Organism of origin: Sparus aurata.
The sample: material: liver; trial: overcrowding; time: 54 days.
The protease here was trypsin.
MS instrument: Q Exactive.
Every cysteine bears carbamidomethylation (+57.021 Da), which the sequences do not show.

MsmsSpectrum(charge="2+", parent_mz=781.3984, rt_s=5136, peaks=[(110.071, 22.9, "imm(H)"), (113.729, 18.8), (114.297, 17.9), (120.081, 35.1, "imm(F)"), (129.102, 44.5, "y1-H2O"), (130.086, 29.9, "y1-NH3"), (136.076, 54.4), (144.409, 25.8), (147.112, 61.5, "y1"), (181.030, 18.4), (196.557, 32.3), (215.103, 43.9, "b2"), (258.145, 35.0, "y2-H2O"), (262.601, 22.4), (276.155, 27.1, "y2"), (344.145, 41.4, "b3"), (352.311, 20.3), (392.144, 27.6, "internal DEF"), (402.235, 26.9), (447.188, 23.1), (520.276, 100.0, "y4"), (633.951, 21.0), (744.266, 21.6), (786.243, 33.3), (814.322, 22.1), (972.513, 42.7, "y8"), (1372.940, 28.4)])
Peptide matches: {"VDEFVTHTLPFEK": "99%"}
Formula: C73H108N16O22 | Calculated monoisotopic mass: 1560.7824 Da | Precursor error: -0.1 ppm | Explained intensity: 57% | Cleavages seen: 6 of 12 | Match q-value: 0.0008 | Residues whose order the peaks leave open: V1-D2, F4-V5, T6-L9, P10-F11